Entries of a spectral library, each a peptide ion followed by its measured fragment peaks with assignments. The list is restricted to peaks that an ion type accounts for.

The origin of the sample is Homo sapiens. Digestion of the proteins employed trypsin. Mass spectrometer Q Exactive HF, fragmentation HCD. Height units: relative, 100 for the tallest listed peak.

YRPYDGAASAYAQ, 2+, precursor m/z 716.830
130.051 32 y1-NH3
136.077 83 imm. Y
147.078 100 y1
200.105 11 y2-H2O
201.090 20 y2-NH3
218.115 78 y2
303.147 17 b2-NH3
320.172 18 b2
482.228 26 b9-H2O++
695.328 35 b5
823.383 21 b7
894.420 23 b8
963.446 27 b9-H2O
964.435 10 b9-NH3
981.458 19 b9
1024.495 38 a10
1052.489 79 b10
1187.554 48 a11
1215.555 43 b11
1258.592 40 a12
1286.592 23 b12
Chance of being right: 99%